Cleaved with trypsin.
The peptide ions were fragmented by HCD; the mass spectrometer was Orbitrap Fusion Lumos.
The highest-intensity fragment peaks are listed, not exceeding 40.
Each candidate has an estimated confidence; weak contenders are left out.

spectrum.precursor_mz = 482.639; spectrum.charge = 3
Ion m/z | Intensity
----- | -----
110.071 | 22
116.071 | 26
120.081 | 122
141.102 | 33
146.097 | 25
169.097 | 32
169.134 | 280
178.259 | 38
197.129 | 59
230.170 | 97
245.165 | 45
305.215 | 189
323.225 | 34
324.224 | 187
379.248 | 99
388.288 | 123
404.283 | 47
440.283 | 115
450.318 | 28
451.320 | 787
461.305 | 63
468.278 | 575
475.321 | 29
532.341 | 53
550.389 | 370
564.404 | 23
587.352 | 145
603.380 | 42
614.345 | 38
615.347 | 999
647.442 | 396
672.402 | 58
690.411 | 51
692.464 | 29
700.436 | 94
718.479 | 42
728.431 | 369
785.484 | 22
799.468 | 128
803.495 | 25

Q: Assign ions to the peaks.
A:
120.081: immonium F
141.102: int. AP-CO
169.097: int. AP
169.134: int. PV-CO
197.129: int. PV
305.215: tag ion
324.224: y_3++
440.283: a_1
451.320: y_1
468.278: b_1
550.389: y_2
587.352: a_2
615.347: b_2
647.442: y_3
700.436: a_3
718.479: y_4
728.431: b_3
799.468: b_4

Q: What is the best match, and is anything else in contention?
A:
1. [TMTpro]-YFIAPVK[TMTpro]	very strong

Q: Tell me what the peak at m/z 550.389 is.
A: m/z 550.389 is labelled y_2, which refers to the last 2 residues (VK), charge 1+.

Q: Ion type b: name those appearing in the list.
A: b1, b2, b3 and b4.

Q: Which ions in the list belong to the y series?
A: y1, y2, y3 and y4.